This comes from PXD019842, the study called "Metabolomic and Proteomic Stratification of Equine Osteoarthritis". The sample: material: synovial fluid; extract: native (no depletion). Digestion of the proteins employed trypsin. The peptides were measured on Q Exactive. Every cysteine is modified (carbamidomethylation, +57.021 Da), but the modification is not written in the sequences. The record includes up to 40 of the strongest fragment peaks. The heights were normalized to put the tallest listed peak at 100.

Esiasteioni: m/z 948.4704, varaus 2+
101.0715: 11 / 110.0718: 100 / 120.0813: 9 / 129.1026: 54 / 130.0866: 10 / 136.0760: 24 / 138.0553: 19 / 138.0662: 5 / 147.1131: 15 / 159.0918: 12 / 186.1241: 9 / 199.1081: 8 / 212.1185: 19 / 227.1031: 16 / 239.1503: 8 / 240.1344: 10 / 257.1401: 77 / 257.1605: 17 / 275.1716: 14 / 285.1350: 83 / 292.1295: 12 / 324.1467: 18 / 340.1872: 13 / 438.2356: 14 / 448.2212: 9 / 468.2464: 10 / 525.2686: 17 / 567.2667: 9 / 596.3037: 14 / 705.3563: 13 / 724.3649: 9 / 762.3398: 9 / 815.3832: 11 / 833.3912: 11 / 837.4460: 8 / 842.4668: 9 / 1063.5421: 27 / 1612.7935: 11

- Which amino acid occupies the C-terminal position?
  Lysine, written K.

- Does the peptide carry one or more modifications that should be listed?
  The answer is no.

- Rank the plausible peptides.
  HFGKDFTPELQASYQK
Certainty: 0.99
Alternative assignments: none

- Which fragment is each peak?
  101.07 [immonium Q] | 110.07 [immonium H] | 120.08 [immonium F] | 129.10 [y1-18] | 130.09 [y1-17] | 136.08 [immonium Y] | 147.11 [y1] | 186.12 [internal-GK] | 199.11 [internal-TP] | 227.10 [internal-PE] | 257.14 [a2] | 257.16 [y2-18] | 275.17 [y2] | 285.14 [b2] | 292.13 [internal-YQ] | 324.15 [b3-18] | 340.19 [internal-PEL] | 438.24 [y3] | 448.22 [internal-FGKD] | 468.25 [internal-PELQ] | 525.27 [y4] | 567.27 [b5-18] | 596.30 [y5] | 724.36 [y6] | 815.38 [b7-18] | 833.39 [b7] | 837.45 [y7] | 1063.54 [y9]

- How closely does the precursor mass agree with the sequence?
  Computed m/z 948.4680, giving +2.6 ppm error.

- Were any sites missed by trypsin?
  Cleavage did not occur after K4; the total is 1.

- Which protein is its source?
  Hemoglobin subunit beta (HBB, P02062), residues 117 to 132.

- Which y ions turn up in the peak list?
  y1, y2, y3, y4, y5, y6, y7 and y9.